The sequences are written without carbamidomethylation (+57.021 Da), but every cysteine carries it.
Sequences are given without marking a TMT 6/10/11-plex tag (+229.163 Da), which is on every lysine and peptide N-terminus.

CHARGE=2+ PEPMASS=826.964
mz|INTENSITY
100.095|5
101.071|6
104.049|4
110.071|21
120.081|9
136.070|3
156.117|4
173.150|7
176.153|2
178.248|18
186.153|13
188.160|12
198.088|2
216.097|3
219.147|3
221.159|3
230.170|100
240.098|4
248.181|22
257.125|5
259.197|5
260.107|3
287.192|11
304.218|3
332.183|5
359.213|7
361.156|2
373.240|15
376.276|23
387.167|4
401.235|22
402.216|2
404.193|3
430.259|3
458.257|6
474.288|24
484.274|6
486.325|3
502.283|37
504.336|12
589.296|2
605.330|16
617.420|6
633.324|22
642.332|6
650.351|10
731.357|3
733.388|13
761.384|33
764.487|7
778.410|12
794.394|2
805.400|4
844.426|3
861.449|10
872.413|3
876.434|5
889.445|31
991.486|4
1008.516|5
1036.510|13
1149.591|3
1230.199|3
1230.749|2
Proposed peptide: GNTMQQFLQK
Match probability: 99%
Chemical formula: C67[13C]8H123N17[15N]2O20S; Calculated mass: 1651.9122 Da; Intensity explained: 69%; Cleavages seen: 9 of 9; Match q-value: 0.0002; Taxon: Homo sapiens; Measured neutral mass: 1651.913 Da
Peak identities: imm. Q = 101.071 | imm. F = 120.081 | int NT-H2O = 198.088 | int NT = 216.097 | cleaved tag = 230.170 | int QQ = 257.125 | a1 = 259.197 | int MQ = 260.107 | b1 = 287.192 | int TMQ = 361.156 | a2 = 373.240 | y1 = 376.276 | b2 = 401.235 | int QQF = 404.193 | a3 = 474.288 | b3-H2O = 484.274 | y2-H2O = 486.325 | b3 = 502.283 | y2 = 504.336 | a4 = 605.330 | y3 = 617.420 | b4 = 633.324 | a5 = 733.388 | b5 = 761.384 | y4 = 764.487 | a6 = 861.449 | b6-NH3 = 872.413 | b6 = 889.445 | a7 = 1008.516 | b7 = 1036.510 | b8 = 1149.591

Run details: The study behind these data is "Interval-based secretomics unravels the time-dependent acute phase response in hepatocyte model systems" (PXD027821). Sample from Homo sapiens. Conditions of this sample: material: secretome (cell culture supernatant). Peptides were produced with trypsin as the protease. The peptides were measured on Q Exactive.